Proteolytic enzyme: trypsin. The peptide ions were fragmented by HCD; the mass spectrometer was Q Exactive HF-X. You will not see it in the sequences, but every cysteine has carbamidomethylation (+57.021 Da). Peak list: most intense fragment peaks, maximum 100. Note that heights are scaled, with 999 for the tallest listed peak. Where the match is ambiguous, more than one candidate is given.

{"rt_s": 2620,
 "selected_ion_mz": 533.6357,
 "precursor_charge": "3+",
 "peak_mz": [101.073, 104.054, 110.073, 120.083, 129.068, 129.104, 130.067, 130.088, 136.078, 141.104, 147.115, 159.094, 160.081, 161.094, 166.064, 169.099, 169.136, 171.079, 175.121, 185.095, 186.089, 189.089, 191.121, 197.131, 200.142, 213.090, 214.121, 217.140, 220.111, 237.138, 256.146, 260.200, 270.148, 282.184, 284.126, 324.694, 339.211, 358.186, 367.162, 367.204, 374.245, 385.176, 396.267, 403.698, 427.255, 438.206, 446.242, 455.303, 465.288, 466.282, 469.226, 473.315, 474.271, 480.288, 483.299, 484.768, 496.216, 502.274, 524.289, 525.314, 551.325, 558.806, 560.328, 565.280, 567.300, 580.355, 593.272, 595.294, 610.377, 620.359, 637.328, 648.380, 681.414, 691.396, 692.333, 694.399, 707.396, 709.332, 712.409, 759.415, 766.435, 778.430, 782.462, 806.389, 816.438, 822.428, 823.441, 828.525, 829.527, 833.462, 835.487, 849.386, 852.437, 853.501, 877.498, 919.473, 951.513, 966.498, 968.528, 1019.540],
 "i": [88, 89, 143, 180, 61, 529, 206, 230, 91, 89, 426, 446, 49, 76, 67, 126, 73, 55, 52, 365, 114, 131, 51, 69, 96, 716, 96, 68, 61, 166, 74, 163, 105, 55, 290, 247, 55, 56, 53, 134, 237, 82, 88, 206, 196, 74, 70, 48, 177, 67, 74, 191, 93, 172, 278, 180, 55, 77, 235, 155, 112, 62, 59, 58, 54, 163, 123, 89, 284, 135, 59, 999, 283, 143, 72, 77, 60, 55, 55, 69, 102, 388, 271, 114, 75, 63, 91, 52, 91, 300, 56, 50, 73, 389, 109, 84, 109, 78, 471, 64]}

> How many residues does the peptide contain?
Number of residues: 15.

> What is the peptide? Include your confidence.
KAPVSPWGQPALGYK
Confidence in the match: 0.99
Other contenders: none found

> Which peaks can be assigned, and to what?
101.073: Q immonium
129.104: y1-H2O
130.088: y1-NH3
136.078: Y immonium
147.115: y1
159.094: W immonium
200.142: b2
282.184: int. PAL
324.694: y6++
367.204: y3
396.267: b4
455.303: a5
465.288: b5-H2O
469.226: int. PWGQ
480.288: y4
483.299: b5
502.274: int. PALGY
551.325: y5
558.806: y10++
567.300: int. PVSPW
580.355: b6
648.380: y6
759.415: y7-NH3
766.435: b7
816.438: y8-NH3
833.462: y8
951.513: b9
1019.540: y9

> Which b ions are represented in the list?
b2, b4, b5, b6, b7 and b9.

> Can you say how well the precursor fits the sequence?
With a calculated m/z of 533.6278, the error comes to +14.7 ppm.

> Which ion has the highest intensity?
The identity of the m/z 648.380 peak is y6: the last 6 residues (PALGYK), charge 1+.